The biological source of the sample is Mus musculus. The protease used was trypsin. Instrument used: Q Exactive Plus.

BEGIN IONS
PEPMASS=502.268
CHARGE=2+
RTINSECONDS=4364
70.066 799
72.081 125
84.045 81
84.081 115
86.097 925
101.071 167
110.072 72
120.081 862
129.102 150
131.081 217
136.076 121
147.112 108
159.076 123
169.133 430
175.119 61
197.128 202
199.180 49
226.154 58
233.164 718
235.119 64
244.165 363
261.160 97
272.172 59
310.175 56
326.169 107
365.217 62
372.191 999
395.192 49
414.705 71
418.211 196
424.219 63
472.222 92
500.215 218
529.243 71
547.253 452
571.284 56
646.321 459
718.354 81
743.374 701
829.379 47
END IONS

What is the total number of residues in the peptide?
Residues: 8.

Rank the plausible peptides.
{"LFPVEC[Propionamide]PK": "90%"}

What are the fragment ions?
{"70.066": "imm(P)", "72.081": "imm(V)", "84.045": "imm(E-H2O)", "84.081": "imm(K-NH3)", "86.097": "imm(L/I)", "120.081": "imm(F)", "129.102": "y1-H2O+", "147.112": "y1+", "169.133": "internal-PV-CO", "197.128": "internal-PV", "226.154": "y2-H2O+", "233.164": "a2+", "244.165": "y2+", "261.160": "b2+", "326.169": "internal-PVE", "372.191": "y6++", "418.211": "y3+", "500.215": "internal-PVEC[Propionamide]", "529.243": "y4-H2O+", "547.253": "y4+", "646.321": "y5+", "743.374": "y6+"}

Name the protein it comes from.
Peptidylprolyl isomerase domain and WD repeat-containing protein 1 (Ppwd1, Q8CEC6), residues 507 to 514.

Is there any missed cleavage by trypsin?
No site was missed.

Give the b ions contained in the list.
b2.

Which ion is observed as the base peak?
The ion y6++ gives the peak at m/z 372.191; it corresponds to the last 6 residues (PVECPK), charge 2+.